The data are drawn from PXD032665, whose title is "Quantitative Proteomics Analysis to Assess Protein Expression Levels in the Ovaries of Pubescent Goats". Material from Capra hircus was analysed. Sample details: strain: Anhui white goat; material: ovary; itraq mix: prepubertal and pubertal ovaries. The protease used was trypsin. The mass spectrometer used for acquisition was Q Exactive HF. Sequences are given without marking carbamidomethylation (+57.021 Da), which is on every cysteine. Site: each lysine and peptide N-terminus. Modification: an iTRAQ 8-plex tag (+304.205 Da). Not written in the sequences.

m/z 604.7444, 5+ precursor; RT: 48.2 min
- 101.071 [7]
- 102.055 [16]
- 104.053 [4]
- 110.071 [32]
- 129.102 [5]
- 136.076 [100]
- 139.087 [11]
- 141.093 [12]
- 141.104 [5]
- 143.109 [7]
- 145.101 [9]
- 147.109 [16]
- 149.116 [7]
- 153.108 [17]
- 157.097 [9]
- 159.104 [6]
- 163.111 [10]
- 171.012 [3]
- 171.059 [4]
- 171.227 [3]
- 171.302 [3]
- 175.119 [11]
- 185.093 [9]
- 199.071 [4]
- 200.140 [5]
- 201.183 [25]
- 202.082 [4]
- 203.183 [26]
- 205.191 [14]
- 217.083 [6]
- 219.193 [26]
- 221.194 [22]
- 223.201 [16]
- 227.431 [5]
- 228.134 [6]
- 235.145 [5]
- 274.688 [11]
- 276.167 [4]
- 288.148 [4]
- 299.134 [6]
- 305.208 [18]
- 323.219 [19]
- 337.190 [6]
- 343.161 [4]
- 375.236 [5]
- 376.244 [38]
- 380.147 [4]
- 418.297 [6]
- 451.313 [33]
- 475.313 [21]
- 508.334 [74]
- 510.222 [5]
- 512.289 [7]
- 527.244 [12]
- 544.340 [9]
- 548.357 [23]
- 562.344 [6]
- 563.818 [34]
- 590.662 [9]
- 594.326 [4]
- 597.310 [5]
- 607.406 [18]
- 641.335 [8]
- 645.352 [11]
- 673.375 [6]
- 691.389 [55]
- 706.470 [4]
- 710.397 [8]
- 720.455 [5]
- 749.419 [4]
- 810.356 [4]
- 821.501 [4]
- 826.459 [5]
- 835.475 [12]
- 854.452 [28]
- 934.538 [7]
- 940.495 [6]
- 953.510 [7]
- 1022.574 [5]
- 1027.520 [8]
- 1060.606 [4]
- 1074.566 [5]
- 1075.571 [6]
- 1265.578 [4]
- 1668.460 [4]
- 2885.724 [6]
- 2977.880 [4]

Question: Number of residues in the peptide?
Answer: The peptide has 20 residues.

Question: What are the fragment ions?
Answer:
- 451.31: y1 +K
- 508.33: y2 +G
- 607.41: y3 +V
- 706.47: y4 +V
- 821.50: y5 +D
- 376.24: b1 +A
- 475.31: b2 +V
- 562.34: b3 +S
- 691.39: b4 +E
- 854.45: b5 +Y
- 953.51: b6 +V
- 544.34: b3-H2O
- 673.38: b4-H2O
- 826.46: a5
- 299.13: internal PSN
- 527.24: internal PSNLD
- 102.06: immonium E
- 136.08: immonium Y
- 305.21: cleaved tag

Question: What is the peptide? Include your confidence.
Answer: AVSEYVSSIKDPSNLDVVGK
Conf.: near certain
Also possible: nothing close

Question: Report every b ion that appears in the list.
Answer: b1, b2, b3, b4, b5 and b6.

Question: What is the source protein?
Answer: Family with sequence similarity 120 member C (FAM120C, A0A452ELS4), residues 360 to 379.

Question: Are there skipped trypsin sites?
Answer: 1 (after K10).

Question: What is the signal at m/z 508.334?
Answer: m/z 508.334 is y2: the last 2 residues (GK), charge 1+.